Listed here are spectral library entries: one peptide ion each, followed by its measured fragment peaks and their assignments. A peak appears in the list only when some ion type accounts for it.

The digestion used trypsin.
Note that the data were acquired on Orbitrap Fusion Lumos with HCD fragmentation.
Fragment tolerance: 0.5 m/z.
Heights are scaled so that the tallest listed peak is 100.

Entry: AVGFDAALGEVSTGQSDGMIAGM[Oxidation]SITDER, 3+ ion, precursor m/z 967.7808
```
1411.69,9 (y13)
1403.83,9 (b15)
1296.60,14 (y12)
1239.67,10 (y11)
1109.55,20 (y10 isotope)
1108.57,38 (y10)
1030.52,9 (b11)
996.53,53 (y9 isotope)
995.43,100 (y9)
932.51,39 (b10 isotope)
931.46,86 (b10)
925.44,47 (y8 isotope)
924.40,71 (y8)
867.41,9 (y7)
802.54,11 (b9)
745.43,22 (b8)
721.41,13 (y6 isotope)
720.38,26 (y6)
633.37,33 (y5)
632.41,18 (b7)
629.37,12 (b14-H2O++)
614.25,15 (b7-H2O)
561.26,14 (b6)
543.34,9 (b6-H2O)
533.34,8 (a6)
520.27,24 (y4)
498.28,10 (y9++)
490.27,9 (b5)
472.19,13 (b5-H2O)
462.23,14 (a5)
419.27,11 (y3)
304.13,37 (y2)
228.12,10 (b3)
175.10,10 (y1)
```
Confidence in the match: confident, 99%

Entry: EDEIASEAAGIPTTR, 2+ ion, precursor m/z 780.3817
```
1187.70,11 (y12 isotope)
1186.67,14 (y12)
1074.60,54 (y11 isotope)
1073.63,93 (y11)
1055.56,6 (y11-H2O)
1003.57,47 (y10 isotope)
1002.56,80 (y10)
984.50,5 (y10-H2O)
973.45,4 (b10)
916.54,17 (y9 isotope)
915.53,30 (y9)
787.50,28 (y8 isotope)
786.48,52 (y8)
756.34,4 (b7-H2O)
716.46,17 (y7 isotope)
715.50,42 (y7)
644.43,51 (y6)
588.33,4 (y5 isotope)
587.35,12 (y5)
558.26,7 (b5)
540.24,7 (b5-H2O)
530.30,5 (a5)
487.25,10 (b4)
475.25,27 (y4 isotope)
474.30,100 (y4)
469.23,15 (b4-H2O)
457.25,16 (y4-NH3)
456.22,4 (y4-H2O)
375.11,9 (b3 isotope)
374.13,50 (b3)
358.15,8 (y7++)
356.08,26 (b3-H2O)
245.16,20 (b2)
227.06,14 (b2-H2O)
175.16,7 (y1)
```
Confidence in the match: confident, 99%

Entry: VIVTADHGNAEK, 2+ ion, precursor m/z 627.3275
```
1154.65,3 (y11)
1108.56,5 (b11 isotope)
1107.57,7 (b11)
1042.53,54 (y10 isotope)
1041.53,100 (y10)
1025.49,5 (y10-NH3 isotope)
1024.50,12 (y10-NH3)
1023.58,11 (y10-H2O)
978.46,4 (b10)
943.45,35 (y9 isotope)
942.48,96 (y9)
924.52,8 (y9-H2O)
842.39,15 (y8 isotope)
841.43,38 (y8)
823.43,3 (y8-H2O)
771.38,6 (y7 isotope)
770.41,26 (y7)
736.45,3 (b7)
656.36,11 (y6 isotope)
655.38,41 (y6)
618.61,9 (precursor-H2O++)
577.98,20 (y11++)
521.42,67 (y10++)
519.28,4 (y5 isotope)
518.31,16 (y5)
512.45,13 (y10-H2O++)
471.91,37 (y9++)
461.32,4 (y4)
421.40,10 (y8++)
413.27,4 (b4)
395.30,5 (b4-H2O)
347.33,3 (y3)
312.21,8 (b3)
258.19,3 (y2-H2O)
213.16,65 (b2)
185.20,72 (a2)
```
Confidence in the match: confident, 99%

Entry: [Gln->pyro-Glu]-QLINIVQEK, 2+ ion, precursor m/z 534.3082
```
731.46,37 (y6 isotope)
730.45,97 (y6)
714.39,9 (y6-NH3 isotope)
713.39,19 (y6-NH3)
617.32,15 (y5 isotope)
616.39,43 (y5)
566.40,13 (b5 isotope)
565.37,34 (b5)
537.34,6 (a5)
504.30,20 (y4 isotope)
503.32,100 (y4)
453.17,9 (b4 isotope)
452.27,27 (b4)
422.44,7 (y7++)
404.24,32 (y3)
386.23,39 (y3-H2O)
338.22,19 (b3)
310.22,16 (a3)
276.19,20 (y2)
258.17,17 (y2-H2O)
197.21,16 (a2)
```
Confidence in the match: confident, 99%

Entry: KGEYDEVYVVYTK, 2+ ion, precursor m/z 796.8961
```
1465.71,22 (y12 isotope)
1464.74,28 (y12)
1407.73,7 (y11)
1346.71,13 (b11 isotope)
1345.68,19 (b11)
1279.72,8 (y10 isotope)
1278.68,15 (y10)
1183.55,41 (b10 isotope)
1182.59,78 (b10)
1154.62,6 (a10)
1116.64,9 (y9 isotope)
1115.64,16 (y9)
1084.53,46 (b9 isotope)
1083.54,100 (b9)
1066.55,7 (b9-NH3)
1065.56,6 (b9-H2O)
1055.58,15 (a9)
1001.57,7 (y8 isotope)
1000.59,12 (y8)
985.48,32 (b8 isotope)
984.52,75 (b8)
967.48,7 (b8-NH3)
956.51,12 (a8)
871.53,9 (y7)
822.39,19 (b7 isotope)
821.45,52 (b7)
803.43,7 (b7-H2O)
793.45,10 (a7)
788.25,30 (precursor-H2O++)
772.52,21 (y6)
723.57,7 (b6 isotope)
722.42,15 (b6)
705.43,8 (b6-NH3)
609.47,14 (y5)
593.37,19 (b5)
542.46,13 (b9++)
511.36,9 (y4 isotope)
510.38,34 (y4)
478.33,10 (b4)
412.28,12 (y3 isotope)
411.29,73 (y3)
393.29,10 (y3-H2O)
315.25,11 (b3)
248.19,63 (y2)
230.23,14 (y2-H2O)
186.19,7 (b2)
```
Confidence in the match: confident, 99%

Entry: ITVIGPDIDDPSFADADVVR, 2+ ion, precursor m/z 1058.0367
```
1802.91,5 (y17 isotope)
1801.93,5 (y17)
1689.85,36 (y16 isotope)
1688.89,38 (y16)
1632.84,21 (y15 isotope)
1631.86,24 (y15)
1535.74,4 (y14 isotope)
1534.81,4 (y14)
1420.67,8 (y13 isotope)
1419.75,11 (y13)
1307.64,21 (y12 isotope)
1306.65,29 (y12)
1192.61,11 (y11 isotope)
1191.64,20 (y11)
1077.61,56 (y10 isotope)
1076.61,100 (y10)
980.59,3 (y9 isotope)
979.55,5 (y9)
893.50,3 (y8 isotope)
892.53,4 (y8)
845.17,11 (y16++)
816.72,15 (y15++)
746.43,4 (y7 isotope)
745.46,8 (y7)
674.40,6 (y6)
560.37,4 (y5 isotope)
559.35,16 (y5)
488.34,3 (y4)
466.29,3 (b5-H2O)
399.33,4 (a4)
373.30,9 (y3)
314.11,9 (b3)
296.25,36 (b3-H2O)
215.15,7 (b2)
197.13,10 (b2-H2O)
175.07,3 (y1)
```
Confidence in the match: confident, 99%